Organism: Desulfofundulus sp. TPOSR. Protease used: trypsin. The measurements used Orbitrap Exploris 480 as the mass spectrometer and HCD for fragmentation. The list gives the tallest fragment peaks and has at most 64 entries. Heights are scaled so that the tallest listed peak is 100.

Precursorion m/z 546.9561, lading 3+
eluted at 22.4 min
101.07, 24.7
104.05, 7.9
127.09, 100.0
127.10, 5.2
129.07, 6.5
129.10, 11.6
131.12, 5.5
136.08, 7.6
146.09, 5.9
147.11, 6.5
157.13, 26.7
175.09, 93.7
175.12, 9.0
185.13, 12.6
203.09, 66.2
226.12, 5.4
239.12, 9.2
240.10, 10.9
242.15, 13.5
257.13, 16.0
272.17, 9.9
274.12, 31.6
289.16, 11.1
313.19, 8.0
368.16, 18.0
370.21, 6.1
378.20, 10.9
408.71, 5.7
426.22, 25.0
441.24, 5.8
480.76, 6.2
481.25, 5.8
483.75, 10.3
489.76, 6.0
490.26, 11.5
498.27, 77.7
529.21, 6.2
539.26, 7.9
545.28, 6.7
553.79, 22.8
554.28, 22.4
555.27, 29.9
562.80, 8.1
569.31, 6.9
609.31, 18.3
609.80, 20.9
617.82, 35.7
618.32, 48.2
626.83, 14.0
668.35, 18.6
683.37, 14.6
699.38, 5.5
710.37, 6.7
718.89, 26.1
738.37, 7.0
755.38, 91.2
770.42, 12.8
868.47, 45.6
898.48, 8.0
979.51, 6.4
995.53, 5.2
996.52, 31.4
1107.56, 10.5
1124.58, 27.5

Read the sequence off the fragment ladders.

The precursor m/z of 546.9561 at charge 3+ translates to a neutral mass of 1637.846 Da.

The y series goes from the C-terminus, and its starting value is water plus a proton (19.018):
y1 175.12: +156.10 = R
y2 289.16: +114.04 = N
y3 426.22: +137.06 = H
y4 555.27: +129.05 = E
y5 668.35: +113.08 = L/I
y6 755.38: +87.03 = S
y7 868.47: +113.09 = L/I
y8 996.52: +128.05 = Q
y9 1124.58: +128.06 = Q
Step from the final y ion to the whole peptide (MH+): 514.27 = an unassigned stretch

Starting from a proton (1.007), the b series reads from the N-terminus:
b2 203.09: +202.08 = tentatively A + M, or C + V, or T + T, order unknown
b3 274.12: +71.03 = A

Across the two ladders, b 274.12 to the complement of y 1124.58: 241.16 = tentatively K + L/I, or L/I + Q, order unknown

These singly charged ions give only part of the sequence: [202.08]A[241.16]QQLSLEHNR. Leu and Ile weigh the same, so both are written L.

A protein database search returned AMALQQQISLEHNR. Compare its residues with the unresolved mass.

202.08 Da is AM, whose residues add up to 202.078.
241.16 Da is LQ, whose residues add up to 241.143.
Total: 1637.831 Da calculated, 1637.846 Da from the precursor.

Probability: 0.99
Peaks accounted for: 175.09 [a2], 755.38 [y6], 498.27 [int. LQQQ], 203.09 [b2], 618.32 [y10-NH3++], 868.47 [y7], 617.82 [y10-H2O++], 274.12 [b3], 996.52 [y8], 555.27 [y4], 1124.58 [y9], 157.13 [int. AL-CO], 718.89 [y12++], 426.22 [y3], 101.07 [Q immonium], 553.79 [y9-H2O++], 554.28 [y9-NH3++], 668.35 [y5], 257.13 [int. QQ], 683.37 [y11++], 626.83 [y10++], 242.15 [int. LQ], 185.13 [int. AL], 490.26 [y8-NH3++], 289.16 [y2], 378.20 [y6++], 1107.56 [y9-NH3], 175.12 [y1], 562.80 [y9++], 313.19 [int. ALQ], 104.05 [M immonium], 710.37 [y12-NH3++], 979.51 [y8-NH3], 370.21 [int. LQQ], 489.76 [y8-H2O++]